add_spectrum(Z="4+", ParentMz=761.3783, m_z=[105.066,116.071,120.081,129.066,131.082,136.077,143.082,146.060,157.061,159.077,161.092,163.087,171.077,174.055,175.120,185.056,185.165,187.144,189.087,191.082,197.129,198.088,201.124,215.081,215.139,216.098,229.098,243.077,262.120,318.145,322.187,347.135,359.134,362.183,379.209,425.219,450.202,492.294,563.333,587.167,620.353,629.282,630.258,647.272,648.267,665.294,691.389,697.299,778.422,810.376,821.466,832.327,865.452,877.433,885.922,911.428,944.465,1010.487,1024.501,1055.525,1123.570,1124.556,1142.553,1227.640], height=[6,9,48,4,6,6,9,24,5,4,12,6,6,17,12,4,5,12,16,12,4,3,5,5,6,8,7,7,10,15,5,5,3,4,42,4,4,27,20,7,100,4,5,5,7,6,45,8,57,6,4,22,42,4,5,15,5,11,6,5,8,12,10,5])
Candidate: STFNNTIVTITDTHGNAISW[Trp->Kynurenin]SSAGALGFR
Est. probability: 90%
Molecular formula: C132H204N38O45; Error: -0.1 ppm; Intensity explained: 71%; Cleavages seen: 15 of 28; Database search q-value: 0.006; Protein match: Small ribosomal subunit protein uS11 (rpsK, P04969); Protein positions: 27-55; Observed mass: 3041.484 Da; Order not shown by the fragments: S1-T2, F3-N4, N5-T6, I7-V8, T9-I18
Matched peaks: 120.081 [imm F]; 129.066 [internal AG]; 131.082 [internal SA-CO]; 159.077 [internal SA]; 161.092 [a2+]; 171.077 [b2-H2O+]; 175.120 [y1+]; 187.144 [internal TI-CO]; 189.087 [b2+]; 197.129 [internal TI-H2O]; 198.088 [internal NT-H2O]; 201.124 [internal VT]; 215.139 [internal TI]; 216.098 [internal NT]; 262.120 [internal FN]; 318.145 [b3-H2O+]; 322.187 [y2+]; 362.183 [y3-NH3+]; 379.209 [y3+]; 450.202 [b4+]; 492.294 [y4+]; 563.333 [y5+]; 620.353 [y6+]; 647.272 [b6-H2O+]; 648.267 [b6-NH3+]; 665.294 [b6+]; 691.389 [y7+]; 778.422 [y8+]; 865.452 [y9+]; 877.433 [b8+]; 885.922 [b17-NH3++]; 1024.501 [y20-NH3++]; 1055.525 [y10+]; 1124.556 [y11-H2O+]; 1142.553 [y11+]

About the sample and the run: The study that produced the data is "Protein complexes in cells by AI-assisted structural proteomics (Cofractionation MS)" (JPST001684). Sample organism: Bacillus subtilis subsp. subtilis str. 168. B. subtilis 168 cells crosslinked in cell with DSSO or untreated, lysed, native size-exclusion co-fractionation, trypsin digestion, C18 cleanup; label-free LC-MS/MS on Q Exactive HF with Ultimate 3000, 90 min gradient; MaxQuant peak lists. Sample conditions: strain: 168. Proteolysis: trypsin.